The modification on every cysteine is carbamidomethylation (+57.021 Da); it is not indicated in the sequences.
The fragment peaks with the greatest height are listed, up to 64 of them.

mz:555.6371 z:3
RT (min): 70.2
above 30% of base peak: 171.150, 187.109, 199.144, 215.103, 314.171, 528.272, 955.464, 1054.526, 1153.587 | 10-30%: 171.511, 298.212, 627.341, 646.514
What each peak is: 199.144 int. VV, 955.464 y8, 314.171 b3, 171.150 int. VV-CO, 1054.526 y9, 215.103 b2, 1153.587 y10, 187.109 a2, 298.212 int. VVV
Hits: {"VDVVVVVSEHQDIAR": "90%"}
Modified residues: none | Chemical formula: C72H121N21O24 | Calculated mass: 1663.8893 Da | Precursor mass error: +0.1 ppm | Intensity explained: 82% | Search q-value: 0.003 | Protein: Vitellogenin domain-containing protein (RvY_01091-1, A0A1D1UL60) | Organism: Ramazzottius varieornatus | Observed mass: 1663.889 Da | Order not fixed by the main ion series: V1-D2, S8-R15

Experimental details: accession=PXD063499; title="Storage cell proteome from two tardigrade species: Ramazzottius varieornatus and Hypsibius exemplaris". The study's record names Ramazzottius varieornatus and Hypsibius exemplaris. Storage cells from 100 starved adults per replicate isolated in HBSS, filtered (35 µm), processed with iST kit (lysis, trypsin digestion); nanoLC C18 120 min gradient, Orbitrap Exploris 480 with FAIMS (CV -45/-60), DDA HCD. Sample conditions: material: storage cells; treatment: starved 48 h. The protein sample was treated with trypsin for digestion. Instrument: Orbitrap Exploris 480; fragmentation: HCD.